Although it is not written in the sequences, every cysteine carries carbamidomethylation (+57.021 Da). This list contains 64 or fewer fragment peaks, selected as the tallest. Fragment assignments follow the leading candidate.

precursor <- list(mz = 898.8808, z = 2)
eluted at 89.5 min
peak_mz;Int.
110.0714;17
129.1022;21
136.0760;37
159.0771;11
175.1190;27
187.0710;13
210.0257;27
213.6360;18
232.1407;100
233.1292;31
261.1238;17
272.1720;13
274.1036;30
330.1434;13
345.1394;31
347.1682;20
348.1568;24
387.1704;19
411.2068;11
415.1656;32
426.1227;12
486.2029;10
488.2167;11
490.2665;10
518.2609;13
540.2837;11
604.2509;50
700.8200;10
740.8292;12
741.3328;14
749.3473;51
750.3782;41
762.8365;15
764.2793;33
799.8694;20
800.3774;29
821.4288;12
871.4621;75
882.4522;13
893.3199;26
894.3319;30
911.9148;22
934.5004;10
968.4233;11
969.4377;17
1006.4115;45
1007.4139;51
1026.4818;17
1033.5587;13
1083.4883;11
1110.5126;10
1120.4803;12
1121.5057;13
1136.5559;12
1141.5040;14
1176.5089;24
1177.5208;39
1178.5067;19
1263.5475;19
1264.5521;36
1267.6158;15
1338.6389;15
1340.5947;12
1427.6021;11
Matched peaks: 232.1407 y2 | 1007.4139 y8 isotope | 604.2509 y5 | 1006.4115 y8 | 136.0760 imm(Y) | 764.2793 y6 | 274.1036 b3 | 175.1190 y1 | 893.3199 y7 | 1176.5089 y10 | 348.1568 int. SPY | 347.1682 y3 | 1263.5475 y11 | 187.0710 b2 | 330.1434 y3-NH3 | 518.2609 int. PYSGI | 159.0771 a2
Top candidate: EGSPYSGILECPCN(deam)GR
Confidence: 0.99
Explained intensity: 37%
Bond coverage: 11 of 15
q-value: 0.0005
Precursor neutral mass: 1795.747 Da
Stretches of unproven order: E1-G2, P4-Y5, G7-I8, P12-C13

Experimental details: Taxonomy: Dreissena rostriformis bugensis. The sample: material: digestive gland. For digestion, trypsin was used. Instrument used: Q Exactive HF-X.